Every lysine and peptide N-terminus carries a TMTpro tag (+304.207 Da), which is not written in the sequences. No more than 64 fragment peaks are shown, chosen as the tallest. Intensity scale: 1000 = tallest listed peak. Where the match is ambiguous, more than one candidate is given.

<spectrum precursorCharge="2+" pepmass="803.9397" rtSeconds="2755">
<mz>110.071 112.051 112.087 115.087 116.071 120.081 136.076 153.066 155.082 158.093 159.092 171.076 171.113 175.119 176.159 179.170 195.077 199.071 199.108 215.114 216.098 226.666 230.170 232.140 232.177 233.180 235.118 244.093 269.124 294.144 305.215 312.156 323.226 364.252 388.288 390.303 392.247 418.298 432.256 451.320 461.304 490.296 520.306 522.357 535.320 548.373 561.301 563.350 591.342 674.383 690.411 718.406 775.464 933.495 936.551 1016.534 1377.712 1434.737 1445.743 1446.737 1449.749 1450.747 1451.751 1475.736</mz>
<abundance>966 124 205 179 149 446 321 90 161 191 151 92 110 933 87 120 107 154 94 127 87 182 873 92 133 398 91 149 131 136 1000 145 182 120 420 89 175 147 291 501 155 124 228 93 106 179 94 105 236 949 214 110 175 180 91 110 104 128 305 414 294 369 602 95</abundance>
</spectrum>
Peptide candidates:
  SQAVQDLESLGR: near certain
Molecular formula: C61[13C]7H116N18[15N]2O24; Theoretical neutral mass: 1605.8647 Da; Mass error: +0.1 ppm; Explained intensity: 34%; From protein: ZZ-type zinc finger-containing protein 3 (ZZZ3, Q8IYH5); Position in protein: 518-529; Taxon: Homo sapiens
Annotated peaks:
305.215 cleaved tag
674.383 y6
175.119 y1
432.256 y4
591.342 b3
520.306 b2
690.411 b4
112.087 imm(R-NH3)
158.093 y1-NH3
933.495 b6
392.247 b1
215.114 y2-NH3
364.252 a1
1016.534 y9
563.350 a3
561.301 y5
232.140 y2

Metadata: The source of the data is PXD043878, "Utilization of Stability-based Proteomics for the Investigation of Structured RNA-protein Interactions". Source species: Homo sapiens. The digesting enzyme was trypsin. The measurements used Orbitrap Exploris 480 as the mass spectrometer and HCD for fragmentation.